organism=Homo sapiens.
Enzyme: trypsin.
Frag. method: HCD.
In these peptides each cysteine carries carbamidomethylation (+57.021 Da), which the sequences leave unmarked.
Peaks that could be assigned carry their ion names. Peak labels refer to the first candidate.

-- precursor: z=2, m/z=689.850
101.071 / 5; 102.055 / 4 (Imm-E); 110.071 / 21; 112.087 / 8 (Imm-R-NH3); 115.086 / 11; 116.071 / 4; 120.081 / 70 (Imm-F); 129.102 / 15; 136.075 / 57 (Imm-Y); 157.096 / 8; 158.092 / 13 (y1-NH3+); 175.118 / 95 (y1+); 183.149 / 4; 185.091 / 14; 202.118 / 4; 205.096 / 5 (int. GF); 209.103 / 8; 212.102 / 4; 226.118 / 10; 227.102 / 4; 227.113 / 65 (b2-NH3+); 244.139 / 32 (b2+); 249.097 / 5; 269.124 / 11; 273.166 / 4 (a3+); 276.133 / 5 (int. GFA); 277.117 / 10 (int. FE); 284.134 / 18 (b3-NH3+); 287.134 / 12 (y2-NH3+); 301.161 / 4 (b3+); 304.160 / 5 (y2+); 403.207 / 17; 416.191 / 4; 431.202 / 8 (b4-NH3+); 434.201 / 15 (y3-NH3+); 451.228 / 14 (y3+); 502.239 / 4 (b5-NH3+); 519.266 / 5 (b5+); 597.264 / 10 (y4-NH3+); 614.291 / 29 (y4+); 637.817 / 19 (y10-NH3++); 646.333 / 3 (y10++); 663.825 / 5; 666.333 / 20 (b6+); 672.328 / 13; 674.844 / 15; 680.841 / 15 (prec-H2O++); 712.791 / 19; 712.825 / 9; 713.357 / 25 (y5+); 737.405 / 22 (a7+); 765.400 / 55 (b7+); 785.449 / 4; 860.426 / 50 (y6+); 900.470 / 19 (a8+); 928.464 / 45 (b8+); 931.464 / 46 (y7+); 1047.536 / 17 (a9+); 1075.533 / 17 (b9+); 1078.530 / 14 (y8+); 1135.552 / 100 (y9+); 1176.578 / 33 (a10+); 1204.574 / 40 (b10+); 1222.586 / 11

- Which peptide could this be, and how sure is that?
  SRGFAFVYFER
Assignment confidence: 0.99

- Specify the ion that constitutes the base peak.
  At m/z 1135.552: y9+, corresponding to the last 9 residues (GFAFVYFER), charge 1+.

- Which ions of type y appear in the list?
  y1, y2, y3, y4, y5, y6, y7, y8, y9 and y10.

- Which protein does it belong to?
  Transformer-2 protein homolog alpha (TRA2A, Q13595), residues 159 to 169.